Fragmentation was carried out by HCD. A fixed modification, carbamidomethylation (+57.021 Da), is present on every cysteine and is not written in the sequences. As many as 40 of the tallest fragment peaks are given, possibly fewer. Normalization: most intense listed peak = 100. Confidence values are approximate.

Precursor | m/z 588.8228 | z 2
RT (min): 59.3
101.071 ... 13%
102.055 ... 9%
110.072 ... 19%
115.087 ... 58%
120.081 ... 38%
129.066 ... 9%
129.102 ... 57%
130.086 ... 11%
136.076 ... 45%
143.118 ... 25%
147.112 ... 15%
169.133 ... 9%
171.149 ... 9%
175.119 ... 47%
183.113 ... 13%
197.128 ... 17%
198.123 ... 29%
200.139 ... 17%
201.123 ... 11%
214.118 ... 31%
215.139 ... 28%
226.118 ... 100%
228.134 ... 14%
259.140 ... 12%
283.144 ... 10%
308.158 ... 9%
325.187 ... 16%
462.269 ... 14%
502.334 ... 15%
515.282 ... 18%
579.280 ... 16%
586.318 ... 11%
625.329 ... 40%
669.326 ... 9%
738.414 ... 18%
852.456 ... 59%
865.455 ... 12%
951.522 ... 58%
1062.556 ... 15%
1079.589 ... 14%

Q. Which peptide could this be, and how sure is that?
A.
* PQVNIYSVTR (confidence 0.99)

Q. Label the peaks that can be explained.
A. b(2) = 226.118 | y(7) = 852.456 | y(8) = 951.522 | y(1) = 175.119 | immonium Y = 136.076 | y(5) = 625.329 | internal-VN = 214.118 | a(2) = 198.123 | y(6) = 738.414 | internal-QV-28 = 200.139 | b(3) = 325.187 | y(9)-17 = 1062.556 | y(9) = 1079.589 | internal-QV = 228.134 | y(4) = 462.269 | internal-VT-18 = 183.113 | immonium Q = 101.071 | y(2)-17 = 259.140 | internal-VT = 201.123 | b(3)-17 = 308.158

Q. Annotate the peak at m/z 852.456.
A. Peak m/z 852.456 -> y(7): the last 7 residues (NIYSVTR), charge 1+.

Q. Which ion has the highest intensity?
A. The peak at m/z 226.118 is the ion b(2), which here means the first 2 residues (PQ), charge 1+.

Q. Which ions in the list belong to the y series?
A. y1, y4, y5, y6, y7, y8 and y9.

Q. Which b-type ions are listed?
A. b2 and b3.